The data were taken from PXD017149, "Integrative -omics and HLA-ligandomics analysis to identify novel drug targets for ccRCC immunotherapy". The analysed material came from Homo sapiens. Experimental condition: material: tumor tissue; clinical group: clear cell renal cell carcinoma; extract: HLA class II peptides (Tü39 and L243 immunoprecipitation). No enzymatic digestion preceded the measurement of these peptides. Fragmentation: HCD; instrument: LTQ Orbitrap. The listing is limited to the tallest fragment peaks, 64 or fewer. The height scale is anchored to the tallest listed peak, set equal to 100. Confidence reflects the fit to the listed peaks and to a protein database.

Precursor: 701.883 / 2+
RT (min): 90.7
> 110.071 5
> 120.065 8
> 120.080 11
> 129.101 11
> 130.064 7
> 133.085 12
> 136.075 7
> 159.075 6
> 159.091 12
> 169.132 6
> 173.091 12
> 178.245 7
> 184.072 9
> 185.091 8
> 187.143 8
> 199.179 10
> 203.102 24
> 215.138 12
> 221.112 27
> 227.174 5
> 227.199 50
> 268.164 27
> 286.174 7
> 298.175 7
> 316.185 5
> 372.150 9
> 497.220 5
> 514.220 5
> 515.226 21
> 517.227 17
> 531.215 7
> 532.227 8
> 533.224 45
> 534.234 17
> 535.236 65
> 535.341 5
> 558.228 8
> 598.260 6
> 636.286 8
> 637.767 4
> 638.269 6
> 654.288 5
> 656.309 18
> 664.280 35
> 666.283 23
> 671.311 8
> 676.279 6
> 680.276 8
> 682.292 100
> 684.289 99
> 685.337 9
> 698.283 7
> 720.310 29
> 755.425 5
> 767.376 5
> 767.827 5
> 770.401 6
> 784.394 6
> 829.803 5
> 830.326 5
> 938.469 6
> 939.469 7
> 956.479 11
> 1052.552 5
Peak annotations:
| m/z | ion |
|---|---|
| 120.065 | y1+ |
| 159.091 | W immonium |
| 173.091 | b2+ |
| 203.102 | y2-H2O+ |
| 221.112 | y2+ |
| 268.164 | b3-H2O+ |
| 286.174 | b3+ |
| 316.185 | y3-H2O+ |
| 770.401 | b7+ |
| 938.469 | b8-H2O+ |
| 956.479 | b8+ |
Proposed peptide: ATLINEQWLLTT (99%)
Modifications: none
Chemical formula: C64H103N15O20
Theoretical neutral mass: 1401.7504 Da
Bonds covered: 6 of 11
Residues the ladder does not order: A1-T2, I4-Q7